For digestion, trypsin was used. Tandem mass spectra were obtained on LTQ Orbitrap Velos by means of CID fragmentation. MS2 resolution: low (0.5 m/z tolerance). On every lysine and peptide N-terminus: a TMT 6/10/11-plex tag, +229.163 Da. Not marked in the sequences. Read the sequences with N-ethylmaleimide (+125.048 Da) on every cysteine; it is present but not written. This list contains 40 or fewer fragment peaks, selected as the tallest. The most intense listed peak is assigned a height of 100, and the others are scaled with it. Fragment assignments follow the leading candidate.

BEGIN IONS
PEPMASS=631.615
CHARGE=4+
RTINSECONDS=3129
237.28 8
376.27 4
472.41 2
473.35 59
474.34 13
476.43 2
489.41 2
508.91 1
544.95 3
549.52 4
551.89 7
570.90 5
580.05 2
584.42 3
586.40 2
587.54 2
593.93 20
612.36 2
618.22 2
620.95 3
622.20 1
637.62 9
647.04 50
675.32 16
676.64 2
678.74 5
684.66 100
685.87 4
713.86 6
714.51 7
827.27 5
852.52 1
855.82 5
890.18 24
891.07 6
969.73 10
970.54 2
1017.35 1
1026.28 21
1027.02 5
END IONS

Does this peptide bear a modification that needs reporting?
Nope.

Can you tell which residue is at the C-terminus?
Lysine (K).

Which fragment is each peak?
237.28 y2^2+, 376.27 y1, 473.35 y2, 474.34 y2 M+1, 544.95 b8^2+, 549.52 y7^2+, 584.42 b4, 586.40 y3, 647.04 b15^3+, 684.66 b16^3+, 713.86 b11^2+, 827.27 b13^2+, 969.73 b15^2+, 1026.28 b16^2+, 1027.02 y15^2+

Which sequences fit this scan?
AGLLPNHRPQLPEGCLPK
Confidence: 0.99
Lower-ranked matches: -

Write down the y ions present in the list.
y1, y2, y3, y7 and y15.

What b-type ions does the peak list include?
b4, b8, b11, b13, b15 and b16.